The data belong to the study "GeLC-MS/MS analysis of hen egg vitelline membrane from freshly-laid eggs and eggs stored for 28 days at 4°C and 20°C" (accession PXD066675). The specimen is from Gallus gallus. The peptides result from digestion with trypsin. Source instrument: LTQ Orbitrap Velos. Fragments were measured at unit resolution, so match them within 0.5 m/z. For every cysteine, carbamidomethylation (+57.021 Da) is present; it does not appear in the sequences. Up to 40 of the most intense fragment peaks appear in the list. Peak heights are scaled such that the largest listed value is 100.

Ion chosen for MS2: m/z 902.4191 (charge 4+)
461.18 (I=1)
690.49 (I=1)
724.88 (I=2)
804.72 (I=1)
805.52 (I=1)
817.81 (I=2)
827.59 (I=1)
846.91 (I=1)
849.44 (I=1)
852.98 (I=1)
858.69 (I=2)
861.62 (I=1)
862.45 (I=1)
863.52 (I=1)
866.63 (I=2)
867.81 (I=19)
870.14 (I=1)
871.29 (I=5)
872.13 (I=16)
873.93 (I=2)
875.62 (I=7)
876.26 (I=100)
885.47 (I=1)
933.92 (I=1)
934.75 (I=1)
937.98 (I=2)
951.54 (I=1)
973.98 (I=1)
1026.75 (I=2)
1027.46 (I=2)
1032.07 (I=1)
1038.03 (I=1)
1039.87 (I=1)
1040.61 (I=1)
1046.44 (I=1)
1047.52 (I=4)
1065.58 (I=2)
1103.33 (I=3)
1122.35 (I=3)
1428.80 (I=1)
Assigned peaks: no assignments
Best hit: unknown
Precursor neutral mass: 3605.647 Da